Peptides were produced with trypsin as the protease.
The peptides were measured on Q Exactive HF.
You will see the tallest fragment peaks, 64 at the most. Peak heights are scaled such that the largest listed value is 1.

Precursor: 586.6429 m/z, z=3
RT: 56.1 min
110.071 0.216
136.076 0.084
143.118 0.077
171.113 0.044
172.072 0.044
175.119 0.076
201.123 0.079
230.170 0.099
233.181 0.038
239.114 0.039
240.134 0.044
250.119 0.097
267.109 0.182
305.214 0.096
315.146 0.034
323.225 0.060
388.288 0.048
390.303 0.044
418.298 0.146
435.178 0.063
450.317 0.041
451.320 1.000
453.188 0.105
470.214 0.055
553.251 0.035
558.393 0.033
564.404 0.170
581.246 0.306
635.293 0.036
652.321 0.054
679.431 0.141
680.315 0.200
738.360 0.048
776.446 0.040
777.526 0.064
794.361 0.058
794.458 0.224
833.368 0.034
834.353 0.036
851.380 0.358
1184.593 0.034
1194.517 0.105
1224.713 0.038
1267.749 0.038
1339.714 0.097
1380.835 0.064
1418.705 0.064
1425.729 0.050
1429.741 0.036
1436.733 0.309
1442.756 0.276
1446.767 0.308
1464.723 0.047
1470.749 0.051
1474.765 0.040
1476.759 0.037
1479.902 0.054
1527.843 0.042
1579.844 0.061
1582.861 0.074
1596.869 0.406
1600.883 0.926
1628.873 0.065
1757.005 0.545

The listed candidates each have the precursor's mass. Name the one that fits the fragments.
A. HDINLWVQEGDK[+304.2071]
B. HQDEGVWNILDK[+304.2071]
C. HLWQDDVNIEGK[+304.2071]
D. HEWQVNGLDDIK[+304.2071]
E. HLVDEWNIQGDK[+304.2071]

(D)

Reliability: 99%
Annotated peaks: Imm-H = 110.071 | a2+ = 239.114 | b2+ = 267.109 | intact tag = 305.214 | b3-H2O+ = 435.178 | y1+ = 451.320 | b3+ = 453.188 | a4+ = 553.251 | y2+ = 564.404 | b4+ = 581.246 | a5+ = 652.321 | y3+ = 679.431 | b5+ = 680.315 | y4-H2O+ = 776.446 | b6+ = 794.361 | y4+ = 794.458 | b7-H2O+ = 833.368 | b7-NH3+ = 834.353 | b7+ = 851.380 | b10+ = 1194.517